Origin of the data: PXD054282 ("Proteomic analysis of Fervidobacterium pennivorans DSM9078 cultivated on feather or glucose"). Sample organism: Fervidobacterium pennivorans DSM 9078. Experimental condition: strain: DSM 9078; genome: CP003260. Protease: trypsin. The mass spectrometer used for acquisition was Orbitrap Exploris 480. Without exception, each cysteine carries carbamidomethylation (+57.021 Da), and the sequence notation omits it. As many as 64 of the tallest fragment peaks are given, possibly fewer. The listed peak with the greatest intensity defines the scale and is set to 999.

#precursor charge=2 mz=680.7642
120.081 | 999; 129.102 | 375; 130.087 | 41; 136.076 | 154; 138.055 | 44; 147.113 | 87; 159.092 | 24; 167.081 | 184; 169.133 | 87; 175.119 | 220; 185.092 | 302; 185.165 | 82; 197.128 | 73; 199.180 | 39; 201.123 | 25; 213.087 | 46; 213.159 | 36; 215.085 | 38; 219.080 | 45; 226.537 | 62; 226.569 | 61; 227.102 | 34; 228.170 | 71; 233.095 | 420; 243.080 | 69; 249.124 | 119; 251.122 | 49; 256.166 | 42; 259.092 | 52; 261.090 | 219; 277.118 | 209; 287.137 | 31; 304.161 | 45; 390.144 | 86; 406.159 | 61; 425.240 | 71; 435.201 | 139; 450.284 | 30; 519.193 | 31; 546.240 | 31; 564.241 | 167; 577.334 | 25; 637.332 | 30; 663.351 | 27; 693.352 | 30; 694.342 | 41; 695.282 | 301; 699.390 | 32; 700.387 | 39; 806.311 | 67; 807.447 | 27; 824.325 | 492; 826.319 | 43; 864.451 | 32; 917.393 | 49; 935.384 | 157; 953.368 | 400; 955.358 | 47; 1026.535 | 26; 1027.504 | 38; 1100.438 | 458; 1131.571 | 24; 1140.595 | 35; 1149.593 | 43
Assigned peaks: 120.08 imm F; 824.33 y6; 1100.44 y8; 233.10 a2; 953.37 y7; 695.28 y5; 175.12 y1; 261.09 b2; 277.12 int(FE); 564.24 y4; 435.20 y3; 249.12 int(FE-CO); 390.14 b3-H2O; 243.08 b2-H2O; 806.31 y6-H2O; 406.16 int(FEE); 259.09 int(EE); 304.16 y2; 287.14 y2-NH3; 519.19 b4-H2O
Ranked matches: {"EMFEEMEMER": "99%"}
PTMs: none; Monoisotopic mass: 1359.5145 Da; Matched intensity: 61%; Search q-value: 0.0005; Species: Fervidobacterium pennivorans; Order taken from the database: E1-M2